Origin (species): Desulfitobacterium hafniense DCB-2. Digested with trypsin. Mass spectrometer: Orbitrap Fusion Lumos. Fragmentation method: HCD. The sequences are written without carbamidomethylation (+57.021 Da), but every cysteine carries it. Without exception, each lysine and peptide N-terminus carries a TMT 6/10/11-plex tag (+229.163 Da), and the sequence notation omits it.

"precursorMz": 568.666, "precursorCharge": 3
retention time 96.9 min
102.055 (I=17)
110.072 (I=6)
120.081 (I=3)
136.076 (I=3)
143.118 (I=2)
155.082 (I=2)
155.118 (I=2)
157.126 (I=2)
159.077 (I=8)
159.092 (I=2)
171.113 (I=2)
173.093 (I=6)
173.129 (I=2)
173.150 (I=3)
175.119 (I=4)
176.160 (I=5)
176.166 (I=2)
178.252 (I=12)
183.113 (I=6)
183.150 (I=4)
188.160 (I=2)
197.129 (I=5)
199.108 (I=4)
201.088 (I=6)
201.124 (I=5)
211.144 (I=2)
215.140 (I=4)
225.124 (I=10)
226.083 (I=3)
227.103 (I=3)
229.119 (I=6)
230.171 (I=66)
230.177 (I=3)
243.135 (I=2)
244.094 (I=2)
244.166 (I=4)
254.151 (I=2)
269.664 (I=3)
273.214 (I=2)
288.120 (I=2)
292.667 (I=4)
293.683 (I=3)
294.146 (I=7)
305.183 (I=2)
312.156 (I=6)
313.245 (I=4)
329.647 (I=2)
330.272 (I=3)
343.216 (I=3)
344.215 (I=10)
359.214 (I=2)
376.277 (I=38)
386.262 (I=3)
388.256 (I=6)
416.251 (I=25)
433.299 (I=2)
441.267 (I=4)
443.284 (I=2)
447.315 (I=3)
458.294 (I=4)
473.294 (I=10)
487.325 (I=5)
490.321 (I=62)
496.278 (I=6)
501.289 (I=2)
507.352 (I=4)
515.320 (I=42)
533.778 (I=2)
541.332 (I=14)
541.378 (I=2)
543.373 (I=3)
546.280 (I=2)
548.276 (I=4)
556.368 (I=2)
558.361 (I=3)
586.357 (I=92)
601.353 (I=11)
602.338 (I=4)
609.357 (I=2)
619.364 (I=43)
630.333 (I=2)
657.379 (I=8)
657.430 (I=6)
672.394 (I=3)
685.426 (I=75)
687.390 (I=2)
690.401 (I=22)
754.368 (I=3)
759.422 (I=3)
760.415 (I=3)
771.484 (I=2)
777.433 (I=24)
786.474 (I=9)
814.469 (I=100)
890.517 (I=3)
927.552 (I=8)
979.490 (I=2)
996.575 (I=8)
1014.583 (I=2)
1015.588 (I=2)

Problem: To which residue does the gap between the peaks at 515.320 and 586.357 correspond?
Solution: Gap: 71.037 | Match: alanine (A) | Residue mass: 71.037

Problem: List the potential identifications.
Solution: WVAVELSAENK 99%

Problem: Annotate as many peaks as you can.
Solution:
376.277: y_1
490.321: y_2
619.364: y_3
690.401: y_4
777.433: y_5
890.517: y_6
416.251: b_1
515.320: b_2
586.357: b_3
685.426: b_4
814.469: b_5
927.552: b_6
1014.583: b_7
473.294: y_2-NH3
601.353: y_3-H2O
602.338: y_3-NH3
672.394: y_4-H2O
759.422: y_5-H2O
996.575: b_7-H2O
388.256: a_1
487.325: a_2
558.361: a_3
657.430: a_4
786.474: a_5
143.118: int VA-CO
159.077: int SA
171.113: int VA
173.093: int AE-CO
173.129: int LS-CO
183.113: int LS-H2O
201.088: int AE
201.124: int LS
215.140: int EL-CO
225.124: int EL-H2O
226.083: int EN-H2O
229.119: int VE
243.135: int EL
244.094: int EN
288.120: int SAE
102.055: imm E
159.092: imm W
230.171: whole tag
1015.588: b_7 13C

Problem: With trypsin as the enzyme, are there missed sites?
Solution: No, none.

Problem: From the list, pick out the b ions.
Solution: b1, b2, b3, b4, b5, b6 and b7.